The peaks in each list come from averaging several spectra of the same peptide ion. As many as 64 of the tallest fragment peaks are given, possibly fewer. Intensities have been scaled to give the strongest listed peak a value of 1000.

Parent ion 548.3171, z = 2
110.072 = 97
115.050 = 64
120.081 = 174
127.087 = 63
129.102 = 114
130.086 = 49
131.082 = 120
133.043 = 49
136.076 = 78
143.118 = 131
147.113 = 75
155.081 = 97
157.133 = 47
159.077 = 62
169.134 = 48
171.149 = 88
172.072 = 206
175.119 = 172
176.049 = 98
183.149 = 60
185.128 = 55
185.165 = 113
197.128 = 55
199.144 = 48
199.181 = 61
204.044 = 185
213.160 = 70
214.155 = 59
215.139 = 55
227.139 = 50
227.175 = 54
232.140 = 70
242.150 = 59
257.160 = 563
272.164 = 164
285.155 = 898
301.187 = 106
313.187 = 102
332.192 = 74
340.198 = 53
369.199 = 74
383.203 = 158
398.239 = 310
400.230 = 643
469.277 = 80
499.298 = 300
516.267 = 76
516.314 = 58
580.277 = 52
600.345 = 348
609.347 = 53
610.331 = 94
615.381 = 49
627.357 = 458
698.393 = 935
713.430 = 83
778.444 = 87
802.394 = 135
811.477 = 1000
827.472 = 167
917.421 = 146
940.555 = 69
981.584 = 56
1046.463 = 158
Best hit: (+43.01)-AGILAQVPAGR
Chance of being right: 99%
Modifications: carbamylation on the N-terminus | Source protein: 3-oxoacyl-[acyl-carrier-protein] reductase FabG (fabG, P0AEK2) | Residues: 198-208 | Organism: Escherichia coli | Residues whose order the peaks leave open: P8-A9
Interpreted peaks: y1 = 175.119 | y2 = 232.140 | y4 = 400.230 | y5 = 499.298 | y6 = 627.357 | y7 = 698.393 | y8 = 811.477 | y10 = 981.584 | b1 = 115.050 | b2 = 172.072 | b3 = 285.155 | b4 = 398.239 | b5 = 469.277 | y4-NH3 = 383.203 | y6-NH3 = 610.331 | a3 = 257.160 | int. LA-CO = 157.133 | int. VP-CO = 169.134 | int. LA = 185.128 | int. VP = 197.128 | int. IL-CO = 199.181 | int. IL = 227.175 | int. LAQ = 313.187

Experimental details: Material from Escherichia coli was analysed. Precursors were fragmented using HCD.